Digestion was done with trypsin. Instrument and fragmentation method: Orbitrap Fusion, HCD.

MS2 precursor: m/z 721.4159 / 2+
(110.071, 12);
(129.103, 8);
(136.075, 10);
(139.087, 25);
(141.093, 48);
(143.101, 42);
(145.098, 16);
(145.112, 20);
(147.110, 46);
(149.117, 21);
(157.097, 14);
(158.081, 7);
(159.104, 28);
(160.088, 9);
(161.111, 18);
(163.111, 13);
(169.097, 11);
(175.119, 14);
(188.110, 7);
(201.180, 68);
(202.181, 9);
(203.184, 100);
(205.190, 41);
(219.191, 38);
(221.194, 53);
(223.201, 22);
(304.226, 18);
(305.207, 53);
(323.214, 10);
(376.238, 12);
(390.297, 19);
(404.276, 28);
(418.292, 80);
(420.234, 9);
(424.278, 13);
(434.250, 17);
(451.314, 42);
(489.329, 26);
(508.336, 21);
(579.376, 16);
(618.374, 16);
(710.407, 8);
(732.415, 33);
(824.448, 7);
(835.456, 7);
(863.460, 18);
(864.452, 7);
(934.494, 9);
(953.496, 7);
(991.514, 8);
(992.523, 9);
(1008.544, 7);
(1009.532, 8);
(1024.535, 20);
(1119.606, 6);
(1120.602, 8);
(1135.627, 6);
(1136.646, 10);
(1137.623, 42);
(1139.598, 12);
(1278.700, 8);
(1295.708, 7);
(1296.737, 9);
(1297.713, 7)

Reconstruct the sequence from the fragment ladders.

With a charge of 2+, the precursor at m/z 721.4159 amounts to 1440.817 Da as a neutral molecule.

Take water plus a proton (19.018) as the start and read the y series from the C-terminus:
y1 451.314: +432.296 = K(+304.21)
y2 508.336: +57.022 = G
y3 579.376: +71.040 = A
y4 710.407: +131.031 = M
y5 824.448: +114.041 = N
y6 953.496: +129.048 = E
y7 1024.535: +71.039 = A
Last y -> MH+ (whole peptide): 417.29 = L/I with the terminal +304.21

b series, N-terminal end first, starting from the mass of a proton (1.007):
b1 418.292: +417.285 = L/I with the terminal +304.21
b2 489.329: +71.037 = A
b3 618.374: +129.045 = E
b4 732.415: +114.041 = N
b5 863.460: +131.045 = M
b6 934.494: +71.034 = A
b7 991.514: +57.020 = G
The gap from the last b ion to the whole peptide (MH+, less water) is 432.30, which corresponds to K(+304.21)

The peptide [iTRAQ8plex]-IAENMAGK[iTRAQ8plex] is the match, with a theoretical mass of 1440.822 Da. Telling L from I takes more than these masses.

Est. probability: 99%
Matched peaks: 390.297 (a1); 418.292 (b1); 451.314 (y1); 489.329 (b2); 508.336 (y2); 579.376 (y3); 618.374 (b3); 710.407 (y4); 732.415 (b4); 824.448 (y5); 835.456 (a5); 863.460 (b5); 934.494 (b6); 953.496 (y6); 991.514 (b7); 992.523 (b7 13C); 1024.535 (y7)